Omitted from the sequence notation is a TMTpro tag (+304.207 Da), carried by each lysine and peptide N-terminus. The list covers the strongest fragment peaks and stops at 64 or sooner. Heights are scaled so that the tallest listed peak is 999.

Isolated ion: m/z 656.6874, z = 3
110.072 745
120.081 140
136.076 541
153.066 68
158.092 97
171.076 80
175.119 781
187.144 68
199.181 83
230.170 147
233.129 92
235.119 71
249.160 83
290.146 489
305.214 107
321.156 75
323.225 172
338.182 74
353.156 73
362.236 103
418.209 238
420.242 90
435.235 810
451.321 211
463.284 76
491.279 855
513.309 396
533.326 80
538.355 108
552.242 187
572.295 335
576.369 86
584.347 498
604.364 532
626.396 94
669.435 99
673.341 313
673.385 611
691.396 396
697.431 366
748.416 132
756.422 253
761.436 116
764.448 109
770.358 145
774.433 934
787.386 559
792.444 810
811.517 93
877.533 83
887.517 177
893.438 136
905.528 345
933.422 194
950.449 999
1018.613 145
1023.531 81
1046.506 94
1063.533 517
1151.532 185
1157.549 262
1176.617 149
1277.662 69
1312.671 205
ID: GELSTLLYNTHPYR (0.99)
PTMs: only the fixed ones
Chemical formula: C83[13C]7H139N21[15N]2O26
Calculated monoisotopic mass: 1967.0437 Da
Precursor mass error: -1.7 ppm
Matched intensity: 71%
Bonds covered: 13 of 13
Organism: Homo sapiens
Order not fixed by the main ion series: none
Ion assignments: 110.072 imm(H); 136.076 imm(Y); 158.092 y1-17; 175.119 y1; 235.119 internal HP; 305.214 tag ion; 321.156 y2-17; 338.182 y2; 353.156 internal NTH; 362.236 b1; 418.209 y3-17; 435.235 y3; 463.284 a2; 491.279 b2; 572.295 y4; 576.369 a3; 604.364 b3; 673.341 y5; 673.385 b4-18; 691.396 b4; 764.448 a5; 770.358 y6-17; 774.433 b5-18; 787.386 y6; 792.444 b5; 877.533 a6; 887.517 b6-18; 905.528 b6; 933.422 y7-17; 950.449 y7; 1018.613 b7; 1046.506 y8-17; 1063.533 y8; 1176.617 y9; 1277.662 y10

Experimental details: Sample organism: Homo sapiens. Digestion: trypsin. The spectra were recorded on Q Exactive HF-X. Multiply charged fragments may be listed at their singly charged m/z, since the data were charge-deconvoluted.